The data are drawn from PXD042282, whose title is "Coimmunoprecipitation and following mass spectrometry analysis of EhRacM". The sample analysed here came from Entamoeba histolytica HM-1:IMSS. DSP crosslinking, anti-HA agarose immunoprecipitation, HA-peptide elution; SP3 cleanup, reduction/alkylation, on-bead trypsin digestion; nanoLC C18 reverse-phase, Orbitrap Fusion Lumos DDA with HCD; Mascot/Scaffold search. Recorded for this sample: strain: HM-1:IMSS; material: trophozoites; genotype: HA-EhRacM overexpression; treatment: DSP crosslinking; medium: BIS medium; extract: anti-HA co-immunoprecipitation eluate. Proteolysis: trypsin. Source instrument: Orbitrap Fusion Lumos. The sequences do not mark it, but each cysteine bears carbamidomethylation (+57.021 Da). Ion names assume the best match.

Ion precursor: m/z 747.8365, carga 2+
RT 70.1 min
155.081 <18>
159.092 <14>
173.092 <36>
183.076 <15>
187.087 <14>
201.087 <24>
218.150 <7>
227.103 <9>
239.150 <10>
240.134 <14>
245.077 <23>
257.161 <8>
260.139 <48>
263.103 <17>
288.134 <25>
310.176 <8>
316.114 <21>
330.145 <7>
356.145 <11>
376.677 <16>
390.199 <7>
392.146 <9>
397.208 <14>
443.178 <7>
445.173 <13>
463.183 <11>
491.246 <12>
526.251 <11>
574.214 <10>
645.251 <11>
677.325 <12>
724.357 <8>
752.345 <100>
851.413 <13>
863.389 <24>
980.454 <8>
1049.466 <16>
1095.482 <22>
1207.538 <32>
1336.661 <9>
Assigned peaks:
218.150  y2 +AK
390.199  y4 +GD
491.246  y5 +T
677.325  y6 +W
863.389  y8 +GE
1049.466  y9 +W
1207.538  y11 +GT
288.134  b2 +TW
260.139  a2
159.092  imm(W)
Suggested sequence: TWGTWGEWTGDAK
Posterior probability: 0.99
Chemical formula: C69H91N17O21 | Error: +0.6 ppm | Bonds covered: 7 of 12 | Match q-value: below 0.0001 | Precursor neutral mass: 1493.658 Da
Likely co-fragmented peptide: EAFDEAIQKLDEVPEESYK/3 at m/z 747.36, with b2 201.087, y2 310.176, y3 397.208, b4 463.183, y4 526.251, y6 752.345, y7 851.413, y8 980.454, y9 1095.482, y11 1336.661